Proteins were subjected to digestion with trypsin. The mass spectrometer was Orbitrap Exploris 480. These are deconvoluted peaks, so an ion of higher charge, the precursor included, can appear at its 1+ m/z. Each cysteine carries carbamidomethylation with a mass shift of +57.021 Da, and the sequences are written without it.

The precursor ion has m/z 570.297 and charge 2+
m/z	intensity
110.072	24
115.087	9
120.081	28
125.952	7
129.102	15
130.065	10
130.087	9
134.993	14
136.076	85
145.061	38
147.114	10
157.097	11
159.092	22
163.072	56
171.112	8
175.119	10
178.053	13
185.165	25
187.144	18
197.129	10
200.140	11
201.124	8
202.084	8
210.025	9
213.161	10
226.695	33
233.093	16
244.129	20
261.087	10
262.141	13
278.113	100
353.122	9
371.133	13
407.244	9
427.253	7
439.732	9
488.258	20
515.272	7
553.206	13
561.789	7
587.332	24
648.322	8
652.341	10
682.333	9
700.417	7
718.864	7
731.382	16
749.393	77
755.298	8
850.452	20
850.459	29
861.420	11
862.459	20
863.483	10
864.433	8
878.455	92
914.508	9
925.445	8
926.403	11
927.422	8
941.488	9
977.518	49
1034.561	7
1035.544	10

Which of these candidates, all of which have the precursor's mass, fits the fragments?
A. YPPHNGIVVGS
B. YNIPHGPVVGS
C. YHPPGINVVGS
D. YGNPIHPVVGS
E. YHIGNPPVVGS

YNIPHGPVVGS, listed as B.

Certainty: 99%
Fragment matches:
163.072 → y2
262.141 → y3
652.341 → y7
749.393 → y8
278.113 → b2
488.258 → b4
682.333 → b6
878.455 → b8
439.732 → b8^2+
977.518 → b9
1034.561 → b10
145.061 → y2-H2O
244.129 → y3-H2O
731.382 → y8-H2O
261.087 → b2-NH3
861.420 → b8-NH3
850.459 → a8
561.789 → parent-NH3^2+
129.102 → int(VG-CO)
157.097 → int(VG)
197.129 → int(PV)
587.332 → int(PHGPVV)
110.072 → Imm-H
136.076 → Imm-Y